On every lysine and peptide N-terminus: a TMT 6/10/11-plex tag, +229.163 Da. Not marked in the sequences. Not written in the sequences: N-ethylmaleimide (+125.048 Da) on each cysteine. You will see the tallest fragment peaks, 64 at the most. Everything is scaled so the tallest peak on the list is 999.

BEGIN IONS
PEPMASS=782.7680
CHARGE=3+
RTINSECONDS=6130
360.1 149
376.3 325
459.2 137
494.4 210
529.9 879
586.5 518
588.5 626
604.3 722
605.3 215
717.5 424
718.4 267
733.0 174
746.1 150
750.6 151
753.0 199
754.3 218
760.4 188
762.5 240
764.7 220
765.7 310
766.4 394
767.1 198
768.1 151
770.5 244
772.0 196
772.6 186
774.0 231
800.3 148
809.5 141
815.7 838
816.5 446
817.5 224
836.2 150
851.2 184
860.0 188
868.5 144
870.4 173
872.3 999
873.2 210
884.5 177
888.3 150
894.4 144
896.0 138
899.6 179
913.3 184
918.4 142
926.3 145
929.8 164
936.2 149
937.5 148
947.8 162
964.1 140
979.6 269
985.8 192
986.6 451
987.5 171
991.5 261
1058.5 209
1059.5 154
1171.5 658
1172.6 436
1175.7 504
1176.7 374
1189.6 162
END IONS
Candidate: QESQEGVALPVYVICK 0.99
Chemical formula: C100[13C]8H174N22[15N]2O31S
Intensity explained: 52%
Backbone bonds with an ion: 7 of 15
From protein: Adenylyltransferase and sulfurtransferase MOCS3 (Mocs3, A2BDX3)
Protein positions: 398-413
Precursor neutral mass: 2345.282 Da
Order taken from the database: Q1-A8, P10-V11
Annotated peaks: y1 = 376.3; y2 = 604.3; y3 = 717.5; y4 = 816.5; y5 = 979.6; y7 = 1175.7; y7++ = 588.5; b8 = 1058.5; b8++ = 529.9; b9 = 1171.5; b9++ = 586.5; b12++ = 766.4; b13++ = 815.7; b14++ = 872.3; y2 iso1 = 605.3; y4 iso1 = 817.5; b8 iso1 = 1059.5; b9 iso1 = 1172.6; y7 iso1 = 1176.7

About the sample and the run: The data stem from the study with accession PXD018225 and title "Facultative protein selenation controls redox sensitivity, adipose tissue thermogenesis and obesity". Sample source (organism): Mus musculus. The digest was prepared with trypsin. Instrument = LTQ Orbitrap Velos; fragmentation = CID. Fragment tolerance: 0.5 m/z.